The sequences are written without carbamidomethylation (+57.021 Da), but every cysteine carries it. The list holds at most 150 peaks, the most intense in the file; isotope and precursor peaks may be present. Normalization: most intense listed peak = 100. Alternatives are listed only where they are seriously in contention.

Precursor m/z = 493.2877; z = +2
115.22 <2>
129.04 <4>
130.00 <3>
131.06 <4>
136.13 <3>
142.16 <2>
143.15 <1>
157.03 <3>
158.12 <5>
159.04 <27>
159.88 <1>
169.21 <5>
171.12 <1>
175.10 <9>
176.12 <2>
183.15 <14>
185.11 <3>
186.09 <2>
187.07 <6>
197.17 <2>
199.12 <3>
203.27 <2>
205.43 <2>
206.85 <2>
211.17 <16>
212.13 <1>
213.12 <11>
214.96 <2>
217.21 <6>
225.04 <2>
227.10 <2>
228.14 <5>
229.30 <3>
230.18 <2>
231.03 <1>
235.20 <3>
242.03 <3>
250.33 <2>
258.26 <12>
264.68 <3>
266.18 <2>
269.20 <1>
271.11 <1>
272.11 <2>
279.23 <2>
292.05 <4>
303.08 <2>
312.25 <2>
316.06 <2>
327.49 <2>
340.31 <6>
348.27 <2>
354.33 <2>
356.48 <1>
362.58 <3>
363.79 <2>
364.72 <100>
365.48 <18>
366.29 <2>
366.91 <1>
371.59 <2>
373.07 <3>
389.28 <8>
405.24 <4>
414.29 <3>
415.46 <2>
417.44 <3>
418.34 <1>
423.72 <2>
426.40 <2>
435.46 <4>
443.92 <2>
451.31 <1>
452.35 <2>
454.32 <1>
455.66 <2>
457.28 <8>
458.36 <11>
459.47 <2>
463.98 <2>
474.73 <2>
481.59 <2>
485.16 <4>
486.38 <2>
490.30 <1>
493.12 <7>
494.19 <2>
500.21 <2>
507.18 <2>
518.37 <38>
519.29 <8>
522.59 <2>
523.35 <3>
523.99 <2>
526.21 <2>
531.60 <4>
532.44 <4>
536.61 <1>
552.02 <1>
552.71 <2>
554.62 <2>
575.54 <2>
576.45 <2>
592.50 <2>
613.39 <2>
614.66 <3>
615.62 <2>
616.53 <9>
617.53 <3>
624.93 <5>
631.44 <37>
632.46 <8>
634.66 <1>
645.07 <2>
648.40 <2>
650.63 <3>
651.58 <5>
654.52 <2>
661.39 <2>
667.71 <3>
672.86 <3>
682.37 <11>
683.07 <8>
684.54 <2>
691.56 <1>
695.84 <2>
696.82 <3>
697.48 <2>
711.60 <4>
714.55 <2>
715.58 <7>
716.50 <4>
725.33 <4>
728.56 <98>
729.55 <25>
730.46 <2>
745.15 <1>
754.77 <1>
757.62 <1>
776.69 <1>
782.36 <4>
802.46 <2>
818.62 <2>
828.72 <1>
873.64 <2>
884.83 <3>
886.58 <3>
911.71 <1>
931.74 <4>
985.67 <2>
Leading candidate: TGVPLETLR - low or TGVPIETLR - low
These differ only by I and L, which have the same mass.
Measured neutral mass: 984.561 Da
Peak identities for the leading candidate: 175.10 y1, 389.28 y3, 518.37 y4, 631.44 y5, 728.56 y6, 364.72 y6 2+, 159.04 b2, 258.26 b3, 158.12 y1-NH3, 131.06 a2, 519.29 y4 isotope, 632.46 y5 isotope, 729.55 y6 isotope

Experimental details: Sample species: Methylorubrum extorquens PA1. Experimental condition: strain: PA1; material: bacterial cells. Proteolytic enzyme: trypsin. The peptide ions were fragmented by HCD; the mass spectrometer was Orbitrap Fusion. Fragment m/z values are accurate only to about 0.5.